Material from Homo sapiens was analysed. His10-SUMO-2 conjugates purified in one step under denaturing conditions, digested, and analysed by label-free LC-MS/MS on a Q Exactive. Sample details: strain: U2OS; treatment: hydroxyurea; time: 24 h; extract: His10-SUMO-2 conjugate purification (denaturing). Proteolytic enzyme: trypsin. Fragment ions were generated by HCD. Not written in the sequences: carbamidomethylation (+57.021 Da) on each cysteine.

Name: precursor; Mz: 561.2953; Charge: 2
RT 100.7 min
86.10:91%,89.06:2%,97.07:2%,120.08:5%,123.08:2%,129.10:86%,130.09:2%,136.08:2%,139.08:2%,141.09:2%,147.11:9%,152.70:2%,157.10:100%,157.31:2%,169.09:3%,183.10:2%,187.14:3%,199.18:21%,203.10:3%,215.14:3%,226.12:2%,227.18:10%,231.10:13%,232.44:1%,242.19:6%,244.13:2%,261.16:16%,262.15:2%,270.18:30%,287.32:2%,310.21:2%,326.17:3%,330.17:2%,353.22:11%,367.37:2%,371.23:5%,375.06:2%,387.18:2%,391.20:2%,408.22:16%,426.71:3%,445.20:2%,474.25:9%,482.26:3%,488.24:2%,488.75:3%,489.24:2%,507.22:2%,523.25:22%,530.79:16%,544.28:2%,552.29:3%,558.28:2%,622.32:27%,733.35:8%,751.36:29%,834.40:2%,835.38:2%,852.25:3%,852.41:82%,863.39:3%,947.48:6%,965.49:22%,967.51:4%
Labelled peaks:
y1: 147.11
y2: 261.16
y3: 408.22
y4: 523.25
y5: 622.32
y6: 751.36
y7: 852.41
y7++: 426.71
y8: 965.49
b1: 157.10
b2: 270.18
b3: 371.23
y1-NH3: 130.09
y2-NH3: 244.13
y3-NH3: 391.20
y6-H2O: 733.35
y7-H2O: 834.40
y7-NH3: 835.38
y8-H2O: 947.48
y8-H2O++: 474.25
b3-H2O: 353.22
b4-H2O: 482.26
a1: 129.10
a2: 242.19
precursor-H2O++: 552.29
internal LT-CO: 187.14
internal TE-CO: 203.10
internal LT: 215.14
internal TE: 231.10
internal TEV: 330.17
immonium L/I: 86.10
immonium F: 120.08
Candidates, best first:
#1 [Carbamyl]-LLTEVDFNK - 99%
Calculated monoisotopic mass: 1120.5764 Da | Order taken from the database: none